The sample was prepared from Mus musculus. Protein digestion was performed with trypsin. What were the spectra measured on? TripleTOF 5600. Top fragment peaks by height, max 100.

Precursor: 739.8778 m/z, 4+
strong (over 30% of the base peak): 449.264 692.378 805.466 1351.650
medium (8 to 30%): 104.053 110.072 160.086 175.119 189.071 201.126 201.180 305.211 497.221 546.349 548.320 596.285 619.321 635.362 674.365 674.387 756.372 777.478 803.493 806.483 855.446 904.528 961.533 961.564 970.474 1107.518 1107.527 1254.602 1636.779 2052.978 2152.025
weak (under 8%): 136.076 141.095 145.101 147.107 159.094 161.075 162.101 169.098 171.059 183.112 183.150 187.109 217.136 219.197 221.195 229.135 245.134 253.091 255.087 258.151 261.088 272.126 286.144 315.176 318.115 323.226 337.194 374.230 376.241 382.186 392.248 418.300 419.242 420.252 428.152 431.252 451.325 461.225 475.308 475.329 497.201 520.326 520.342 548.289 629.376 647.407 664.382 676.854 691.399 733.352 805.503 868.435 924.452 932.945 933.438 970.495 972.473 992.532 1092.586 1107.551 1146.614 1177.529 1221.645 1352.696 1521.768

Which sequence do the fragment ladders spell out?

The precursor sits at m/z 739.8778 with charge 4+, so the neutral mass is 2955.482 Da.

y series, C-terminal residue first, counted from water plus a proton (19.018):
y1 175.119: +156.101 = R
y3 419.242: +244.123 = possibly F + P, or L/I + M
y4 548.289: +129.047 = E
y5 619.321: +71.032 = A
y6 756.372: +137.051 = H
y7 855.446: +99.074 = V
y8 970.474: +115.028 = D
y9 1107.527: +137.053 = H
y10 1254.602: +147.075 = F
y11 1351.650: +97.048 = P
y13 1521.768: +170.118 = possibly A + V, or G + L/I
y14 1636.779: +115.011 = D
y 2152.025: +515.246 = a gap, not read here
Remaining mass between the last y ion and MH+: 804.46 = a gap, not read here

b ladder from the N-terminus, baseline proton = 1.007:
b1 392.248: +391.241 = S with the terminal +304.21
b2 449.264: +57.016 = G
b 635.362: +186.098 = possibly W, or S + V
b 692.378: +57.016 = G
b 805.466: +113.088 = L/I
b 904.528: +99.062 = V
b 961.564: +57.036 = G
b 1092.586: +131.022 = M
b 1221.645: +129.059 = E

Joining the ladders at b 1221.645 and y 1636.779: 99.07 = V

These steps get as far as (+304.21)-SG[186.098 Da]GLVGMEVD[170.118 Da]PFHDVHAE[244.123 Da]R, leaving the gaps open. Read L as L or I.

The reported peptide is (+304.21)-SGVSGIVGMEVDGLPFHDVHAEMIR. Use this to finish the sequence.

Gap 186.098 -> VS (186.100)
Gap 170.118 -> GL (170.106)
Gap 244.123 -> MI (244.125)
Total: 2955.489 Da calculated, 2955.482 Da from the precursor.

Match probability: 0.99
Assigned peaks: {"175.119": "y(1)", "419.242": "y(3)", "548.289": "y(4)", "619.321": "y(5)", "756.372": "y(6)", "855.446": "y(7)", "970.474": "y(8)", "1107.527": "y(9)", "1254.602": "y(10)", "1351.650": "y(11)", "1521.768": "y(13)", "1636.779": "y(14)", "868.435": "y(15)++", "932.945": "y(16)++", "2052.978": "y(18)", "2152.025": "y(19)", "392.248": "b(1)", "449.264": "b(2)", "635.362": "b(4)", "692.378": "b(5)", "805.466": "b(6)", "904.528": "b(7)", "961.564": "b(8)", "1092.586": "b(9)", "1221.645": "b(10)", "924.452": "y(16)-NH3++", "431.252": "b(2)-H2O", "674.387": "b(5)-H2O", "520.342": "a(3)", "777.478": "a(6)", "253.091": "HD internal", "261.088": "ME internal", "382.186": "PFH internal", "596.285": "PFHDV internal", "104.053": "Imm-M", "110.072": "Imm-H", "305.211": "tag ion"}